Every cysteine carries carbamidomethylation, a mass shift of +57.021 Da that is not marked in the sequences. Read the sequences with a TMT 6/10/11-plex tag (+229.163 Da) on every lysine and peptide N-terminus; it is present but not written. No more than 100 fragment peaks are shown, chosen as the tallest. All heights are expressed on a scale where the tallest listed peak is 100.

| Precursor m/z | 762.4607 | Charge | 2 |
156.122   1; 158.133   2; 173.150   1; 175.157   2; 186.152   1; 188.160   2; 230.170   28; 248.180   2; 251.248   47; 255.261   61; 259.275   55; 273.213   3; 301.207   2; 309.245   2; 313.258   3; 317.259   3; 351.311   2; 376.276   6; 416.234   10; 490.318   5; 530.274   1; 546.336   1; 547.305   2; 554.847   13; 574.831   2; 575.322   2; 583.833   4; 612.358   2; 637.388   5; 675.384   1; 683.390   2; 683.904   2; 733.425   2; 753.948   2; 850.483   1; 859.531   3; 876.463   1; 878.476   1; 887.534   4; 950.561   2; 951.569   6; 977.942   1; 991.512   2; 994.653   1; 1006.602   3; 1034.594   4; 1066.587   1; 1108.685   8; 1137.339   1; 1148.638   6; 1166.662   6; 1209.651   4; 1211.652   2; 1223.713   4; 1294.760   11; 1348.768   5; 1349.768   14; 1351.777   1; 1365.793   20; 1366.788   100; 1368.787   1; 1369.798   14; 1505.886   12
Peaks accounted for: y1 +K at 376.276, y2 +N at 490.318, y3 +F at 637.388, y4 +K at 994.653, y5 +N at 1108.685, y5^2+ at 554.847, y6 +D at 1223.713, y6^2+ at 612.358, b1 +A at 301.207, b2 +D at 416.234, b3 +N at 530.274, b4 +K at 887.534, b5 +F at 1034.594, b6 +N at 1148.638, b6^2+ at 574.831, y5-NH3^2+ at 546.336, a1 at 273.213, a5 at 1006.602, p-NH3^2+ at 753.948, intact tag at 230.170
Suggested sequence: ADNKFNK (99%)
PTMs: only the fixed ones
Precursor mass error: -0.5 ppm
Cleavages seen: 6 of 6
Source protein: Immunoglobulin G-binding protein A (spa, P38507)
Protein's organism: Staphylococcus aureus
Observed mass: 1522.907 Da

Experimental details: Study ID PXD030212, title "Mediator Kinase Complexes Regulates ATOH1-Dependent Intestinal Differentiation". The sample analysed here came from Mus musculus. Recorded for this sample: material: small intestinal organoids. The peptides come from proteins digested with trypsin. Measured on Orbitrap Exploris 480.